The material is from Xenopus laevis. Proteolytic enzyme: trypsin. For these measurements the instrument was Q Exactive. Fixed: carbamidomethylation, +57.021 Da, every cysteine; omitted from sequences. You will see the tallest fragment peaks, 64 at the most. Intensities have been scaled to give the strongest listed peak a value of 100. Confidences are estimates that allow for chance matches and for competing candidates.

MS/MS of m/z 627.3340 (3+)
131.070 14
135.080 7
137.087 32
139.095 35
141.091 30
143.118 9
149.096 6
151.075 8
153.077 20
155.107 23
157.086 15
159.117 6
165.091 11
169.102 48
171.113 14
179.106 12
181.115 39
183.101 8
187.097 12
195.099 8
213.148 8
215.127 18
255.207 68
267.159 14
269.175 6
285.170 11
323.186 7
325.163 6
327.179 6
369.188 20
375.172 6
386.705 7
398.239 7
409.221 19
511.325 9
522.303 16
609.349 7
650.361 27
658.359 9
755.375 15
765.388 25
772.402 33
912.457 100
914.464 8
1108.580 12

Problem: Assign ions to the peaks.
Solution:
- 143.118: a2
- 171.113: b2
- 375.172: internal-NIM[+15.9949]
- 398.239: b4
- 409.221: y3
- 511.325: b5
- 522.303: y4
- 650.361: y5
- 658.359: b6
- 755.375: b7-NH3
- 765.388: y6
- 772.402: b7
- 912.457: y7
- 1108.580: y9

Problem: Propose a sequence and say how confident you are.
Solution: VALNIM[+15.9949]NPVFDQLSFR
ID confidence: probable